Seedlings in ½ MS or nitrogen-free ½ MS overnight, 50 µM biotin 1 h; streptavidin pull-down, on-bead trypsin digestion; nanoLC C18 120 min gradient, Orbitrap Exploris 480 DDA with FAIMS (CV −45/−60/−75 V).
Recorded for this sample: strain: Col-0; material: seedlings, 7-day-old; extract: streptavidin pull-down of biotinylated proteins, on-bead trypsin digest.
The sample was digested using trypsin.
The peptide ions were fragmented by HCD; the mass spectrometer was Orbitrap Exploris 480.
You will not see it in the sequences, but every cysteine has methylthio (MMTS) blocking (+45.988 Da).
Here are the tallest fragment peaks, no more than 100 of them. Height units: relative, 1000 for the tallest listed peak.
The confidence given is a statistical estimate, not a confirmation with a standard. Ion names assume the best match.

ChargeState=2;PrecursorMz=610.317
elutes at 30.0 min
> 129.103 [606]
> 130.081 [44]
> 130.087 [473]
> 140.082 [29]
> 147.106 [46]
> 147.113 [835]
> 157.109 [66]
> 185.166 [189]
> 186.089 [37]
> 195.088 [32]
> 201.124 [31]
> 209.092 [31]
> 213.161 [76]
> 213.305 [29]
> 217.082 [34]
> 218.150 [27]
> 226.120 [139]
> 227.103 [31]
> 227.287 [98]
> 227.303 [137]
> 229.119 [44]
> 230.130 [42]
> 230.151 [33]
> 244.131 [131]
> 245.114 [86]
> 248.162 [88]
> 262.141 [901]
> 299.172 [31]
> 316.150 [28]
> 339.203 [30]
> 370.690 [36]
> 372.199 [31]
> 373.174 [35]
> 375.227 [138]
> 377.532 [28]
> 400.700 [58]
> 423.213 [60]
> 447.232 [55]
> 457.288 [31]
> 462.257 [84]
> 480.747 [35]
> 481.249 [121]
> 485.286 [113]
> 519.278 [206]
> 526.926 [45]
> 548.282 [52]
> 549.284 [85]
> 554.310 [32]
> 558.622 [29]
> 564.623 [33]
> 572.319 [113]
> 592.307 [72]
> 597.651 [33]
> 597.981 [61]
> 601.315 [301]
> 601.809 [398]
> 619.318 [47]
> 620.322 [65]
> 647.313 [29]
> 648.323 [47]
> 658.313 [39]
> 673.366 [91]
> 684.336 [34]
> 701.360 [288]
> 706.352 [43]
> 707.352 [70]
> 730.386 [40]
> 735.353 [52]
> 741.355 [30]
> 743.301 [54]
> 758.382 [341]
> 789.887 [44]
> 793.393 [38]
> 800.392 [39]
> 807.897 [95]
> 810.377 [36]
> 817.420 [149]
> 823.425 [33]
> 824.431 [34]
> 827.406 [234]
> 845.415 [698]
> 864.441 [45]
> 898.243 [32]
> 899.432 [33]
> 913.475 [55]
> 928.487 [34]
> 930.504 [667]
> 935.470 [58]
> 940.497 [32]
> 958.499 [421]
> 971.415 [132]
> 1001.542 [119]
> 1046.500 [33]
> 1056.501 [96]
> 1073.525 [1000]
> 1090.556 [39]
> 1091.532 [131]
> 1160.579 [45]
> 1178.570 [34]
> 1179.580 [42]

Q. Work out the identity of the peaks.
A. {"129.103": "y1-H2O", "130.087": "y1-NH3", "147.113": "y1", "201.124": "internal SL", "217.082": "internal SE", "229.119": "internal LD", "244.131": "y2-H2O", "245.114": "y2-NH3", "262.141": "y2", "316.150": "y6-NH3++", "370.690": "b7-H2O++", "372.199": "b3", "373.174": "internal GSLD", "375.227": "y3", "423.213": "b8++", "457.288": "a4", "462.257": "y4", "485.286": "b4", "519.278": "y5", "554.310": "b5-H2O", "572.319": "b5", "601.315": "precursor-H2O++", "601.809": "precursor-NH3++", "648.323": "y6", "673.366": "a6", "684.336": "b6-NH3", "701.360": "b6", "730.386": "a7", "735.353": "y7", "741.355": "b7-NH3", "758.382": "b7", "817.420": "a8", "827.406": "b8-H2O", "845.415": "b8", "930.504": "a9", "935.470": "y9", "940.497": "b9-H2O", "958.499": "b9", "1046.500": "y10-NH3", "1056.501": "b10-NH3", "1073.525": "b10"}

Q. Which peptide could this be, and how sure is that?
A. RQSLSEGSLDK
Assignment confidence: 99%
Alternatives: none